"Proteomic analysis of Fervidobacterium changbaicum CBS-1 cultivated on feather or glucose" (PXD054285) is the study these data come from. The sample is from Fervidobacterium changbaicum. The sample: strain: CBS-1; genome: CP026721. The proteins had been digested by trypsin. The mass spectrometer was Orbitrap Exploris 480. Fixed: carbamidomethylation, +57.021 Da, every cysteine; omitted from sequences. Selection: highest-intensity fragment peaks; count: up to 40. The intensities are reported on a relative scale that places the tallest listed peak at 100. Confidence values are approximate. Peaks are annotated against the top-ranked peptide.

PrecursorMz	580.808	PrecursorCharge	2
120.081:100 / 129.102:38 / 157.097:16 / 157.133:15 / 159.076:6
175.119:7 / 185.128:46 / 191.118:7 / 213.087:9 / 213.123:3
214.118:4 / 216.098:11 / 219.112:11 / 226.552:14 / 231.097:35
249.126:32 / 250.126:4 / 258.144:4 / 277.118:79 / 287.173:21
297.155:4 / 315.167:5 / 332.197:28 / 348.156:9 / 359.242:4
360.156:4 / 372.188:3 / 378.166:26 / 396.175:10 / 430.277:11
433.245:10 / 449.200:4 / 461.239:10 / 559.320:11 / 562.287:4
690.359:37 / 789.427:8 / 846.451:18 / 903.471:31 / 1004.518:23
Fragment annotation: 175.119 (y1); 359.242 (y3); 430.277 (y4); 559.320 (y5); 690.359 (y6); 789.427 (y7); 846.451 (y8); 903.471 (y9); 1004.518 (y10); 157.097 (b2); 258.144 (b3); 315.167 (b4); 372.188 (b5); 297.155 (b4-H2O); 129.102 (a2); 287.173 (a4); 214.118 (internal-GGV); 216.098 (internal-TGG); 360.156 (internal-VME)
Plausible peptides:
  GVTGGVMEAALR, 99%
Mods: none | Molecular formula: C48H85N15O16S | Theoretical neutral mass: 1159.6019 Da | Share of listed intensity explained: 36% | Backbone bonds with an ion: 9 of 11 | Protein match: 4Fe-4S dicluster domain-containing protein (CBS1_09600, A0ABX5QU33) | Specificity: one end was not made by the enzyme